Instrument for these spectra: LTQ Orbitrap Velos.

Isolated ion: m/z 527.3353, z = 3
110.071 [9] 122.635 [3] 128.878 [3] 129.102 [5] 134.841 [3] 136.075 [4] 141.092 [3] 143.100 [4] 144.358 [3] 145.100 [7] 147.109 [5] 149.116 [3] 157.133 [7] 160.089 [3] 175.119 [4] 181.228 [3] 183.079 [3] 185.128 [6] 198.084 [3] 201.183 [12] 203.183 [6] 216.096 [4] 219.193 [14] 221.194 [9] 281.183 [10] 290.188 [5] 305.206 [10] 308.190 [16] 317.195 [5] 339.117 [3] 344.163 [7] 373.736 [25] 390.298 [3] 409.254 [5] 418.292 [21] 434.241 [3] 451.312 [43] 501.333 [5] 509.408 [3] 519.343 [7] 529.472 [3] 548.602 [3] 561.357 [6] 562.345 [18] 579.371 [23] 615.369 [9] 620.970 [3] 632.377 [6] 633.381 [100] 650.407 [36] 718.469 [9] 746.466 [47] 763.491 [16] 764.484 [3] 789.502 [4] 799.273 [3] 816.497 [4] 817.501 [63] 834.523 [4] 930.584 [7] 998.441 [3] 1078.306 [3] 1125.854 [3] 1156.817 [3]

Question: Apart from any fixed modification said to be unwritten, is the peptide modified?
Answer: Yes, the peptide is modified: an iTRAQ 8-plex tag on the N-terminus and an iTRAQ 8-plex tag on K9.

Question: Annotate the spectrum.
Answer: b3 (633.381); b5 (817.501); b4 (746.466); y1 (451.312); y3 (650.407); y4-17^2+ (373.736); y2 (579.371); b1 (418.292); y2-17 (562.345); y4 (763.491); tag ion (305.206); a4 (718.469); b3-18 (615.369); b2 (519.343); b6 (930.584); internal LA-28 (157.133); internal LA (185.128); y2-18 (561.357); y5-17^2+ (409.254); y2^2+ (290.188); y3-17^2+ (317.195); b2-18 (501.333); y5 (834.523); internal TN (216.096); a5 (789.502); a1 (390.298); y4 isotope (764.484); internal TN-18 (198.084)

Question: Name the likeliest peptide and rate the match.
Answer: (itraq8)-ITNLALAQK(itraq8)
Match probability: 99%
Next best: none in contention

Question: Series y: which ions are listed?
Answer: y1, y2, y3, y4 and y5.

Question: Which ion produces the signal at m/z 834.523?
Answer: m/z: 834.523 | Ion: y5 | Description: the last 5 residues (ALAQK), charge 1+

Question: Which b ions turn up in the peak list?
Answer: b1, b2, b3, b4, b5 and b6.